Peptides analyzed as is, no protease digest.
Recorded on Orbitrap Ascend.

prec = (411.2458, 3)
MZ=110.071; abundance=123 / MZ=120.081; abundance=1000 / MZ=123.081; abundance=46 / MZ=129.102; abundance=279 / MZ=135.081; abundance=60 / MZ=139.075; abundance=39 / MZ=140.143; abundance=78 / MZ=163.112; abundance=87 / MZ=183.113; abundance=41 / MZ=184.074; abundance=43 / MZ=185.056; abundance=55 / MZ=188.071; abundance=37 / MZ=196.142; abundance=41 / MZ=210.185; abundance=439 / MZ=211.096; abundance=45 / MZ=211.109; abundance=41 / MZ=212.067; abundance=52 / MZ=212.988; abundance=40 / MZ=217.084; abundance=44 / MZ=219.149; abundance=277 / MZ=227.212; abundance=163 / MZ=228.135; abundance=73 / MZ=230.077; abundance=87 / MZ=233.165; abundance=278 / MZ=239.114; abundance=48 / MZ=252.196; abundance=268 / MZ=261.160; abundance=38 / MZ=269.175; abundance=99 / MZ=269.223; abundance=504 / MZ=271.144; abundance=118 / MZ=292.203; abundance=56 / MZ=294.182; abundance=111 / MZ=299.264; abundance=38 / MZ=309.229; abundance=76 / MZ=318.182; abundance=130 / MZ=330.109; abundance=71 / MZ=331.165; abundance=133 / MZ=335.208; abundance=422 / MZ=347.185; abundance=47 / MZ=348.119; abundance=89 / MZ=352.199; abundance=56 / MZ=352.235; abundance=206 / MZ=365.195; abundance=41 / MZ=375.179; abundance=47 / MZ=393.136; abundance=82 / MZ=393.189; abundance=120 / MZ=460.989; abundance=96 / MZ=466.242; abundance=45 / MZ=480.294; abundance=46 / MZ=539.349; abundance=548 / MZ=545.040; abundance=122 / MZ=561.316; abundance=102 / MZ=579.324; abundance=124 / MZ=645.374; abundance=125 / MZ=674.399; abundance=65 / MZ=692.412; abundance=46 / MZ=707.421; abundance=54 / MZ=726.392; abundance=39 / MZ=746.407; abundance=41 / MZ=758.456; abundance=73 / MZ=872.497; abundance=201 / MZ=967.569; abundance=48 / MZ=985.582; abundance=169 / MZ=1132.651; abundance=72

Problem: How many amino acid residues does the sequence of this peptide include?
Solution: Number of residues: 10.

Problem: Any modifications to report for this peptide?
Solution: The answer is no.

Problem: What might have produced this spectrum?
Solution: VFLNLHTLKF 0.99

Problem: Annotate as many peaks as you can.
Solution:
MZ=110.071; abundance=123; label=H immonium / MZ=120.081; abundance=1000; label=F immonium / MZ=123.081; abundance=46; label=unassigned / MZ=129.102; abundance=279; label=unassigned / MZ=135.081; abundance=60; label=unassigned / MZ=139.075; abundance=39; label=unassigned / MZ=140.143; abundance=78; label=unassigned / MZ=163.112; abundance=87; label=unassigned / MZ=183.113; abundance=41; label=unassigned / MZ=184.074; abundance=43; label=unassigned / MZ=185.056; abundance=55; label=unassigned / MZ=188.071; abundance=37; label=unassigned / MZ=196.142; abundance=41; label=unassigned / MZ=210.185; abundance=439; label=unassigned / MZ=211.096; abundance=45; label=unassigned / MZ=211.109; abundance=41; label=unassigned / MZ=212.067; abundance=52; label=unassigned / MZ=212.988; abundance=40; label=unassigned / MZ=217.084; abundance=44; label=unassigned / MZ=219.149; abundance=277; label=a2+ / MZ=227.212; abundance=163; label=unassigned / MZ=228.135; abundance=73; label=unassigned / MZ=230.077; abundance=87; label=unassigned / MZ=233.165; abundance=278; label=unassigned / MZ=239.114; abundance=48; label=unassigned / MZ=252.196; abundance=268; label=unassigned / MZ=261.160; abundance=38; label=unassigned / MZ=269.175; abundance=99; label=unassigned / MZ=269.223; abundance=504; label=unassigned / MZ=271.144; abundance=118; label=unassigned / MZ=292.203; abundance=56; label=unassigned / MZ=294.182; abundance=111; label=y2+ / MZ=299.264; abundance=38; label=unassigned / MZ=309.229; abundance=76; label=unassigned / MZ=318.182; abundance=130; label=unassigned / MZ=330.109; abundance=71; label=unassigned / MZ=331.165; abundance=133; label=unassigned / MZ=335.208; abundance=422; label=unassigned / MZ=347.185; abundance=47; label=unassigned / MZ=348.119; abundance=89; label=unassigned / MZ=352.199; abundance=56; label=LHT internal / MZ=352.235; abundance=206; label=unassigned / MZ=365.195; abundance=41; label=NLH internal / MZ=375.179; abundance=47; label=unassigned / MZ=393.136; abundance=82; label=unassigned / MZ=393.189; abundance=120; label=unassigned / MZ=460.989; abundance=96; label=unassigned / MZ=466.242; abundance=45; label=NLHT internal / MZ=480.294; abundance=46; label=HTLK internal / MZ=539.349; abundance=548; label=unassigned / MZ=545.040; abundance=122; label=unassigned / MZ=561.316; abundance=102; label=unassigned / MZ=579.324; abundance=124; label=unassigned / MZ=645.374; abundance=125; label=y5+ / MZ=674.399; abundance=65; label=unassigned / MZ=692.412; abundance=46; label=unassigned / MZ=707.421; abundance=54; label=unassigned / MZ=726.392; abundance=39; label=unassigned / MZ=746.407; abundance=41; label=unassigned / MZ=758.456; abundance=73; label=y6+ / MZ=872.497; abundance=201; label=y7+ / MZ=967.569; abundance=48; label=y8-H2O+ / MZ=985.582; abundance=169; label=y8+ / MZ=1132.651; abundance=72; label=y9+

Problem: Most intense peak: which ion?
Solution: m/z 120.081 is due to F immonium, that is, the immonium ion of phenylalanine.

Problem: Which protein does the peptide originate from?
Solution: Ubiquitin carboxyl-terminal hydrolase 39 (USP39, Q53GS9), residues 163 to 172.

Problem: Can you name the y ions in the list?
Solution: y2, y5, y6, y7, y8 and y9.

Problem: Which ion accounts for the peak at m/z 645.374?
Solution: The ion y5+ accounts for m/z 645.374: the last 5 residues (HTLKF), charge 1+.